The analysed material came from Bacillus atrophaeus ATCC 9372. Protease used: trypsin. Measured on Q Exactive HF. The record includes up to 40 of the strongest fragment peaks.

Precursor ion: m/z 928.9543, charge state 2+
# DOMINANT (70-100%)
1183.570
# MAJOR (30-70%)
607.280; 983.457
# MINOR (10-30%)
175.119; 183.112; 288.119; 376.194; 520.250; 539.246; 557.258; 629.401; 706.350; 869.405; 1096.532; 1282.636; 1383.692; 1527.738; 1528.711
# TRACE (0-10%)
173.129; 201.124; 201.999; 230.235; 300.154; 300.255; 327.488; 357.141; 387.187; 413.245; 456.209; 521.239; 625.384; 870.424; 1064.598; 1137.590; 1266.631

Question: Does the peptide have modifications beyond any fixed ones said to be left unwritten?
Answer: Negative.

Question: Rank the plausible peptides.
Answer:
1) VTEGSTVSINYVSGSSNR - 0.99

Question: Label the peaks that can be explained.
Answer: a2 at 173.129, y1 at 175.119, b2-H2O at 183.112, b2 at 201.124, int TEG at 288.119, y3 at 376.194, b4 at 387.187, b5-H2O at 456.209, y5 at 520.250, b6-H2O at 557.258, y6 at 607.280, y7 at 706.350, y8 at 869.405, y9 at 983.457, y10 at 1096.532, y11 at 1183.570, y12 at 1282.636, y13 at 1383.692, y15 at 1527.738

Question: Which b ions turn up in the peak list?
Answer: b2 and b4.

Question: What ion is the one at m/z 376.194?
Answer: Ion: y3. m/z: 376.194. Corresponds to the last 3 residues (SNR), charge 1+.

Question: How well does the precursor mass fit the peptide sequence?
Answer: We calculate m/z 928.9529, so the error is +1.5 ppm.